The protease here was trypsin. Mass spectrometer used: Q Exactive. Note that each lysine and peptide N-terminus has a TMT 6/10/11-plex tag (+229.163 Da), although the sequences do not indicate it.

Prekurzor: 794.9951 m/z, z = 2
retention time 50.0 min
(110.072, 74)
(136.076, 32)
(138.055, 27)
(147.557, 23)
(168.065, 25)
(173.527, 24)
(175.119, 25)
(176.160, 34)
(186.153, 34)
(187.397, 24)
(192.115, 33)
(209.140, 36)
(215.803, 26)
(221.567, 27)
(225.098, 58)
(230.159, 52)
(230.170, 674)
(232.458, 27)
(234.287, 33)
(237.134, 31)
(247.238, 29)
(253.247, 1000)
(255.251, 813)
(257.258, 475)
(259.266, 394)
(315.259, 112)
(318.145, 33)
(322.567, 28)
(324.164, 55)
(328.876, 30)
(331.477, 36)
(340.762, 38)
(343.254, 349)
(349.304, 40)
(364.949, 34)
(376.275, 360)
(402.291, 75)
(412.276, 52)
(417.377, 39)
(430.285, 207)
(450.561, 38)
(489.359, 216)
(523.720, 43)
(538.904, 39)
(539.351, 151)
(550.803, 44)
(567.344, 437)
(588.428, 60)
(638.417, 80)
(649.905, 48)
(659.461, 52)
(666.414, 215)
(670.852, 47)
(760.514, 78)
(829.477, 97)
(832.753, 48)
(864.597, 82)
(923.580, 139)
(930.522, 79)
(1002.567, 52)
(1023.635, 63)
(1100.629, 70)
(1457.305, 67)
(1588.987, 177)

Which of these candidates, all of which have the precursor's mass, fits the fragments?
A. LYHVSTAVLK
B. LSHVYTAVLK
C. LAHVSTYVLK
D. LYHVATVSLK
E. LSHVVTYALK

LSHVYTAVLK, labeled B. For the b and y ions, the match counts are 9 for A, 13 for B, 5 for C, 4 for D and 8 for E.

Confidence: 99%
Assigned peaks: 230.170 -> tag ion; 567.344 -> b3; 376.275 -> y1; 343.254 -> b1; 489.359 -> y2; 666.414 -> b4; 430.285 -> b2; 1588.987 -> p; 539.351 -> a3; 923.580 -> y6; 315.259 -> a1; 829.477 -> b5; 638.417 -> a4; 930.522 -> b6; 760.514 -> y5; 402.291 -> a2; 110.072 -> immonium H; 1100.629 -> b8; 588.428 -> y3; 324.164 -> SHV internal; 412.276 -> b2-H2O; 659.461 -> y4; 136.076 -> immonium Y